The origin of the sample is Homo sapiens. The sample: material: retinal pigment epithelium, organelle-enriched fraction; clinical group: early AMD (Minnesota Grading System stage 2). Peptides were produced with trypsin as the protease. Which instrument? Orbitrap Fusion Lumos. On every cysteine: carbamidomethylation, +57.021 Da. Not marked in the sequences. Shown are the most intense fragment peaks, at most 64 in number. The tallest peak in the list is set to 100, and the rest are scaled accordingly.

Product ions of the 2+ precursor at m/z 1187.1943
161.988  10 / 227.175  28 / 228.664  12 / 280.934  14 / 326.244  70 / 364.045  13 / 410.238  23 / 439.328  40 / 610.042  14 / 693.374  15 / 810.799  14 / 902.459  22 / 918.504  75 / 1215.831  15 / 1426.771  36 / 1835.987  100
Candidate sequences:
1. LIVLVPPSKPTVNIPSSATIGNR - highly likely, 90%
Modifications: none
Molecular formula: C107H185N29O31
Calculated mass: 2372.3791 Da
Matched intensity: 79%
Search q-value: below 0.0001
Protein: Junctional adhesion molecule A (F11R, Q9Y624)
Location: 126-148
Organism: Homo sapiens
Precursor neutral mass: 2372.374 Da
Stretches of unproven order: P6-K9, P10-I14, P15-R23
Fragment matches: 227.175 [b(2)+]; 326.244 [b(3)+]; 410.238 [internal-PPSK]; 439.328 [b(4)+]; 902.459 [y(9)+]; 918.504 [y(18)++]; 1426.771 [y(14)+]; 1835.987 [y(18)+]